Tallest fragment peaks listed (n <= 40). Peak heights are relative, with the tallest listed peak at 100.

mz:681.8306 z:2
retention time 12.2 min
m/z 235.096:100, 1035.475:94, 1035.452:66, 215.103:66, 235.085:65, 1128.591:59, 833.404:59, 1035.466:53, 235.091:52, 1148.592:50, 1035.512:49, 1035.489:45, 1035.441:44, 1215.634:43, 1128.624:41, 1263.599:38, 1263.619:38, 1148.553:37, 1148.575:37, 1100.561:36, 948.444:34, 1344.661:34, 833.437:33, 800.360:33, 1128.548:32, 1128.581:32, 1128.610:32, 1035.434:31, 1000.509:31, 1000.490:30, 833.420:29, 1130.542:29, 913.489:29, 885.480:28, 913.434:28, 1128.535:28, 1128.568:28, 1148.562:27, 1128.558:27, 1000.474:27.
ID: VDLSDNRISGASE (99%)
Modified residues: none
Formula: C54H91N17O24
Backbone bonds with an ion: 10 of 12
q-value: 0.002
Residues whose order the peaks leave open: N6-R7, G10-A11
Fragment annotation:
- 235.09: y2
- 833.40: y8
- 948.44: y9
- 1035.47: y10
- 1148.55: y11
- 1263.60: y12
- 215.10: b2
- 800.36: b7
- 913.49: b8
- 1000.51: b9
- 1128.57: b11
- 1215.63: b12
- 1130.54: y11-H2O
- 885.48: a8
- 1100.56: a11

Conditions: organism=Homo sapiens. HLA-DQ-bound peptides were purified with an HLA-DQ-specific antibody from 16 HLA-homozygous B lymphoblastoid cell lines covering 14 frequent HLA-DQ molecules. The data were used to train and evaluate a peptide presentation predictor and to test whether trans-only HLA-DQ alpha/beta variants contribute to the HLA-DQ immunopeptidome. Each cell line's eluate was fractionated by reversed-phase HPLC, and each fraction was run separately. Measurement was carried out with no protease digestion. For these measurements the instrument was TripleTOF 5600.